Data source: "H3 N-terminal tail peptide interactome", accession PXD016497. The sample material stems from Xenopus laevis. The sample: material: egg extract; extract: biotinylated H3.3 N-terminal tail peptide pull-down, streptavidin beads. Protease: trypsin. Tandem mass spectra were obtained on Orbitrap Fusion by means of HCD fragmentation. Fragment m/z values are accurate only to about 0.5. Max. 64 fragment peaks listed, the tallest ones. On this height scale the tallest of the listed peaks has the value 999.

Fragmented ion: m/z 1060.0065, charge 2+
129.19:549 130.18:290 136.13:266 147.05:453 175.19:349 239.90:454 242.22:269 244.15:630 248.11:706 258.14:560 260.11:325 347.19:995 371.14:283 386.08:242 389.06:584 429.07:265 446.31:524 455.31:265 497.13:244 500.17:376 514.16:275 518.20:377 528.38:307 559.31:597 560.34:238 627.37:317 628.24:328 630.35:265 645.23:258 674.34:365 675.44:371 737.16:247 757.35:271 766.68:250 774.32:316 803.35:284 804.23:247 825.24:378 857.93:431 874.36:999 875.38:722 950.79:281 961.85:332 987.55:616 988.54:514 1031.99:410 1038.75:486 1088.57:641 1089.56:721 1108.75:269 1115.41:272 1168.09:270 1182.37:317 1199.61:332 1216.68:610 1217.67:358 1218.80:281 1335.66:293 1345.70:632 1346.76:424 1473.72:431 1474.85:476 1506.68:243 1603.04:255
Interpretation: SGDEEQQEQTIAEDLVVTK - 0.99
PTMs: none | Matched intensity: 51% | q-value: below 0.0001
Assigned peaks: y1 at 147.05 | y2 at 248.11 | y3 at 347.19 | y4 at 446.31 | y5 at 559.31 | y6 at 674.34 | y7 at 803.35 | y8 at 874.36 | y9 at 987.55 | y10 at 1088.57 | y11 at 1216.68 | y12 at 1345.70 | y13 at 1473.72 | b3 at 260.11 | b4 at 389.06 | b5 at 518.20 | b7 at 774.32 | b4-H2O at 371.14 | b5-H2O at 500.17 | b6-H2O at 628.24 | b7-NH3 at 757.35 | b10-NH3 at 1115.41 | y5 isotope at 560.34 | y8 isotope at 875.38 | y11 isotope at 1217.67 | y12 isotope at 1346.76 | y13 isotope at 1474.85